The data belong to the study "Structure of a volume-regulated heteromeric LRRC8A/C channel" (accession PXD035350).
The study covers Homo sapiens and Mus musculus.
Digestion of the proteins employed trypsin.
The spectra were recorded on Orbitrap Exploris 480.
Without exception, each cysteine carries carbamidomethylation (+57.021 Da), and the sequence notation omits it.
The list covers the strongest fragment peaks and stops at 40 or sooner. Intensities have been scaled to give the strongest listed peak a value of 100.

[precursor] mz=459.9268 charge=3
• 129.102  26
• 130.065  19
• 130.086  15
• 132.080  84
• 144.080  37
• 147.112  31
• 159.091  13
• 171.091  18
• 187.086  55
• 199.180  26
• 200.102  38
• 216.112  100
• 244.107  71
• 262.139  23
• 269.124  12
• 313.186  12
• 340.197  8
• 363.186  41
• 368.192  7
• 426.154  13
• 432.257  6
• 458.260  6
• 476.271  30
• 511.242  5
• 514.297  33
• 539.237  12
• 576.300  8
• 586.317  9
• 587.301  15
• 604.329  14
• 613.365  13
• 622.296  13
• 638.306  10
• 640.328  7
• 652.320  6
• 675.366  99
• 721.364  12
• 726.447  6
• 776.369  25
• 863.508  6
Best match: LICQHIVPGNVK (confidence 99%)
Modified residues: only the fixed ones
Molecular formula: C61H104N18O16S
Matched intensity: 18%
Bond coverage: 6 of 11
Protein's organism: Homo sapiens
Precursor neutral mass: 1376.759 Da
Stretches of unproven order: C3-Q4, P8-V11
Peak annotations: 129.102 [y(1)-18]; 130.086 [y(1)-17]; 147.112 [y(1)]; 199.180 [a(2)]; 432.257 [y(8)^2]; 514.297 [y(5)]; 576.300 [y(10)^2]; 613.365 [y(6)]; 652.320 [b(5)]; 726.447 [y(7)]; 863.508 [y(8)]
Another precursor seems to contribute: GWAQLTDK, charge 2, m/z 459.74; its peaks: 244.107 [b(2)]; 262.139 [y(2)]; 363.186 [y(3)]; 476.271 [y(4)]; 604.329 [y(5)]; 675.366 [y(6)]